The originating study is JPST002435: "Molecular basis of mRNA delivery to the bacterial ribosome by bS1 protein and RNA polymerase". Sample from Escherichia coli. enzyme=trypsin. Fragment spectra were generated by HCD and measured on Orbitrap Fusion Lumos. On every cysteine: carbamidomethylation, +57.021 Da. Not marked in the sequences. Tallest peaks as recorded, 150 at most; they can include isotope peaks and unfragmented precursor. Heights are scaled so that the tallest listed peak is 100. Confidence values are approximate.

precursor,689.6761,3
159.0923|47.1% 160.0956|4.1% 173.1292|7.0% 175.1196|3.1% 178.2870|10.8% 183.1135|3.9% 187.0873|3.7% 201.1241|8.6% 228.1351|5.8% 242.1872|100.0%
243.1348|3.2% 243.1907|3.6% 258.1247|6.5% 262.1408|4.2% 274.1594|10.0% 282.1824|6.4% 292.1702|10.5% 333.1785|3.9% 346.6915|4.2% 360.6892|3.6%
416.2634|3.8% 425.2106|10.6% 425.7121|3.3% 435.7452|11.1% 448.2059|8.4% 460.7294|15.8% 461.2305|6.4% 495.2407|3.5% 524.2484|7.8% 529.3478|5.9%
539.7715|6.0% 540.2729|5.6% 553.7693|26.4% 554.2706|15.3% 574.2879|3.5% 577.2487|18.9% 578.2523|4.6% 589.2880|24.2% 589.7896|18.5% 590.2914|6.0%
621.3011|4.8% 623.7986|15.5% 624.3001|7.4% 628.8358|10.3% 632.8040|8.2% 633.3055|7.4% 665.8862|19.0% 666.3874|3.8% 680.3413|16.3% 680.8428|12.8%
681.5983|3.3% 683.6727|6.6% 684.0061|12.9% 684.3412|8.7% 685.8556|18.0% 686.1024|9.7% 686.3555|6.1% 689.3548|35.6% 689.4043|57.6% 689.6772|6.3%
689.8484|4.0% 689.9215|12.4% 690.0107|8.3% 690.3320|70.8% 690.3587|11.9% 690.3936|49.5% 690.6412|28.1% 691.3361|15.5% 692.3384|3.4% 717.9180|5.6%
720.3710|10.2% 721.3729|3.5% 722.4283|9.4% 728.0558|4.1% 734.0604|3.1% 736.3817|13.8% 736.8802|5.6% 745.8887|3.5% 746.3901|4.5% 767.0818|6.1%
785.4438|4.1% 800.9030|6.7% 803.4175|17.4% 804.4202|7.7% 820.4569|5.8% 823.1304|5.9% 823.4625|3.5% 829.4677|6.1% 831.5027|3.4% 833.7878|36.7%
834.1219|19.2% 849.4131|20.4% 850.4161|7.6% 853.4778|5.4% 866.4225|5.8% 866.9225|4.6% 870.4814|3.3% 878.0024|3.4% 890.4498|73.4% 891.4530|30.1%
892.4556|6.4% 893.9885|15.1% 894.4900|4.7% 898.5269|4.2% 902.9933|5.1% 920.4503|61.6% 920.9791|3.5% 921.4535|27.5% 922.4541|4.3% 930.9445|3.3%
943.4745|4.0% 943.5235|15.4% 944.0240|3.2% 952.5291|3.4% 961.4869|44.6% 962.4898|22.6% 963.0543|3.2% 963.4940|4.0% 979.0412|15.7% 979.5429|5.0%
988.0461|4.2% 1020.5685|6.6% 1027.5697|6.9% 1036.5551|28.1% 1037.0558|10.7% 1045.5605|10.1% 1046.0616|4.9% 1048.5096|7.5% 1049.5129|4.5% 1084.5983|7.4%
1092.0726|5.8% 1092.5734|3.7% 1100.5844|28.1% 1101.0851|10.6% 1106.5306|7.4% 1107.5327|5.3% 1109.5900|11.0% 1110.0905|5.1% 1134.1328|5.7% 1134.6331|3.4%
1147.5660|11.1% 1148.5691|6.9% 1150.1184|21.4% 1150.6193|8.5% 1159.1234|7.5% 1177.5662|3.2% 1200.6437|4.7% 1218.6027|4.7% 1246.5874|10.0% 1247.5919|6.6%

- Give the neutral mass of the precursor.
  Result 2066.006 Da; calc: (m/z − 1.00728) × 3.

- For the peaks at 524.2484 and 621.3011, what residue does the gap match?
  Gap: 97.0527 | Match: proline (P) | Residue mass: 97.0528

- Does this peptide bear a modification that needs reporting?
  No.

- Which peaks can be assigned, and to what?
  262.1408	y2
333.1785	y3
448.2059	y4
577.2487	y5
803.4175	y7
890.4498	y8
961.4869	y9
1147.5660	y10
574.2879	y10++
1218.6027	y11
524.2484	b5
621.3011	b6
720.3710	b7
360.6892	b7++
849.4131	b8
425.2106	b8++
920.4503	b9
460.7294	b9++
1106.5306	b10
553.7693	b10++
1177.5662	b11
589.2880	b11++
632.8040	b12++
745.8887	b14++
943.4745	y9-H2O
1246.5874	b12-H2O
623.7986	b12-H2O++
680.3413	b13-H2O++
892.4556	a9
683.6727	precursor-H2O+++
684.0061	precursor-NH3+++
689.6772	precursor+++
173.1292	int SI-CO
183.1135	int SI-H2O
201.1241	int SI
243.1348	int IE
258.1247	int AW
159.0923	Imm-W
160.0956	Imm-W 13C
425.7121	b8++ 13C
461.2305	b9++ 13C
554.2706	b10++ 13C
578.2523	y5 13C
589.7896	b11++ 13C
590.2914	b11++ 13C2
624.3001	b12-H2O++ 13C
633.3055	b12++ 13C
680.8428	b13-H2O++ 13C
684.3412	precursor-NH3+++ 13C
690.0107	precursor+++ 13C
721.3729	b7 13C
746.3901	b14++ 13C
804.4202	y7 13C
850.4161	b8 13C
891.4530	y8 13C
921.4535	b9 13C
922.4541	b9 13C2
962.4898	y9 13C
963.4940	y9 13C2
1107.5327	b10 13C
1148.5691	y10 13C
1247.5919	b12-H2O 13C

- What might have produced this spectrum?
  ALHSDPVEAWASIIEDADK, secure, 99%

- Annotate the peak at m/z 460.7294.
  The peak at m/z 460.7294 comes from b9++, that is, the first 9 residues (ALHSDPVEA), charge 2+.

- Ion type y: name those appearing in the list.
  y2, y3, y4, y5, y7, y8, y9, y10 and y11.

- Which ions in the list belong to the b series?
  b5, b6, b7, b8, b9, b10, b11, b12 and b14.